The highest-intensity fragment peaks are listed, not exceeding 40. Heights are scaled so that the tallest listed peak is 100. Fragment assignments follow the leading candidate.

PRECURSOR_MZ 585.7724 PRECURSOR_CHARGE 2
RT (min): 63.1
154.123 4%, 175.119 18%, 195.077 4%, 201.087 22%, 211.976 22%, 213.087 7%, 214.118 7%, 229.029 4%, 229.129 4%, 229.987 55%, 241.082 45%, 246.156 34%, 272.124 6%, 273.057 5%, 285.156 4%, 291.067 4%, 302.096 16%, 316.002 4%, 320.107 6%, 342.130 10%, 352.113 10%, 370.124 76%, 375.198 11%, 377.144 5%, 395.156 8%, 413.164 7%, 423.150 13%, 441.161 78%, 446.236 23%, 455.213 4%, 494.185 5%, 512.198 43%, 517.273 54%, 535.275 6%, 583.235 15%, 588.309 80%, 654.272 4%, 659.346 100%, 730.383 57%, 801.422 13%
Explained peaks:
y1 +R 175.119
y2 +A 246.156
y3 +E 375.198
y4 +A 446.236
y5 +A 517.273
y6 +A 588.309
y7 +A 659.346
y8 +A 730.383
y9 +A 801.422
b2 +[-17.0265]-QE 241.082
b3 +E 370.124
b4 +A 441.161
b5 +A 512.198
b6 +A 583.235
b7 +A 654.272
y2-NH3 229.129
b3-H2O 352.113
b4-H2O 423.150
b5-H2O 494.185
a2 213.087
a3 342.130
a4 413.164
int. EA 201.087
int. AAA 214.118
int. EAA 272.124
int. AAAA 285.156
Proposed peptides: {"[-17.0265]-QEEAAAAAAEAR": 0.99}
Cleavages seen: 10 of 11 | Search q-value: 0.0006 | Source protein: PH domain-containing protein (CHLRE_09g387550v5, A0A2K3DDQ7) | Taxon: Chlamydomonas reinhardtii | Precursor neutral mass: 1169.530 Da | Order taken from the database: Q1-E2

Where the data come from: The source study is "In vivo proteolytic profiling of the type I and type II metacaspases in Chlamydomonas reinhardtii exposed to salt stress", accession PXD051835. This one is from Chlamydomonas reinhardtii. The sample: material: cells; extract: N-terminal peptides enriched by strong cation exchange; mix: wild type (light label) and metacaspase mutant (heavy label). Proteins were subjected to digestion with trypsin. How were the spectra acquired? On Q Exactive HF, using HCD.